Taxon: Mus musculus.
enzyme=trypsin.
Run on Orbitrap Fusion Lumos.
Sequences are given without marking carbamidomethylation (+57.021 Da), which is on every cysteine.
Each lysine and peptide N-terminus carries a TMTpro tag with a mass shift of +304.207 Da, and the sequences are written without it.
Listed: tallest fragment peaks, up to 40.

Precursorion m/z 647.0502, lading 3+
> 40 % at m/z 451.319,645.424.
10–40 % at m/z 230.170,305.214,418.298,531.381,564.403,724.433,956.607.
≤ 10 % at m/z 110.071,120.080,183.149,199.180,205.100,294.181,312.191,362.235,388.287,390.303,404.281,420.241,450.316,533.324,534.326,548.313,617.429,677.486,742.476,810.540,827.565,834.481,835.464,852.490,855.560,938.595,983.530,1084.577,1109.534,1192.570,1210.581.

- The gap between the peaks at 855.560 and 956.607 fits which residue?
  The two peaks differ by 101.047; this matches threonine (T), residue mass 101.048.

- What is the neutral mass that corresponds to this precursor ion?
  1938.129 Da; that is (m/z − 1.00728) times 3.

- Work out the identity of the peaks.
  451.32 y1 +K, 564.40 y2 +I, 724.43 y3 +C, 852.49 y4 +Q, 983.53 y5 +M, 1084.58 y6 +T, 418.30 b1 +I, 531.38 b2 +I, 645.42 b3 +N, 742.48 b4 +P, 855.56 b5 +I, 956.61 b6 +T, 834.48 y4-H2O, 835.46 y4-NH3, 938.60 b6-H2O, 390.30 a1, 617.43 a3, 827.57 a5, 294.18 int. PIT-H2O, 312.19 int. PIT, 305.21 cleaved tag

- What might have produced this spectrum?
  #1 IINPITMQCIK - 99%

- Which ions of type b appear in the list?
  b1, b2, b3, b4, b5 and b6.

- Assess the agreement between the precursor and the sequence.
  A theoretical m/z of 647.0503 puts the error at -0.2 ppm.

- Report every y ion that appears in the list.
  y1, y2, y3, y4, y5 and y6.